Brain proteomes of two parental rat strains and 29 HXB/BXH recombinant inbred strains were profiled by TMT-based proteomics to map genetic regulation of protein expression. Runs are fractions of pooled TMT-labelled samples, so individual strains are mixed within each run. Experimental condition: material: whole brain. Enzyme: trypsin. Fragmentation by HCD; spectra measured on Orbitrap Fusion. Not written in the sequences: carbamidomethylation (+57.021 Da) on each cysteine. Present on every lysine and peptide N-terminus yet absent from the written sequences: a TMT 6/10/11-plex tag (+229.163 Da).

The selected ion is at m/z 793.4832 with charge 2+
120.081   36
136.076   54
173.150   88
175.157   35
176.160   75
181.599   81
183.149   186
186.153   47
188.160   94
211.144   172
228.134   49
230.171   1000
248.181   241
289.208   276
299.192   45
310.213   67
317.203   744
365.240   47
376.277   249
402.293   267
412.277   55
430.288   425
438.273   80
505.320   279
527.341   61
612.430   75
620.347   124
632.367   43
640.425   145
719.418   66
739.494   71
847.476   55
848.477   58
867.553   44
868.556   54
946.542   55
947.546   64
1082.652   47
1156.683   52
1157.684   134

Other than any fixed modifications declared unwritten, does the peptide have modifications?
No modifications to list.

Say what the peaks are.
376.277 (y1 +K), 505.320 (y2 +E), 620.347 (y3 +D), 719.418 (y4 +V), 847.476 (y5 +Q), 946.542 (y6 +V), 1156.683 (y8 +PL), 317.203 (b1 +S), 430.288 (b2 +L), 527.341 (b3 +P), 640.425 (b4 +L), 739.494 (b5 +V), 867.553 (b6 +Q), 412.277 (b2-H2O), 289.208 (a1), 402.293 (a2), 612.430 (a4), 183.149 (internal LP-CO), 211.144 (internal LP), 228.134 (internal VQ), 310.213 (internal PLV), 438.273 (internal PLVQ), 230.171 (whole tag), 848.477 (y5+i), 947.546 (y6+i)

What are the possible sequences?
1. SLPLVQVDEK (confidence 99%)

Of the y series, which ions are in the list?
y1, y2, y3, y4, y5, y6 and y8.

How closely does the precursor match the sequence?
The calculated m/z is 793.4819, so the error is +1.6 ppm.

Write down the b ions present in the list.
b1, b2, b3, b4, b5 and b6.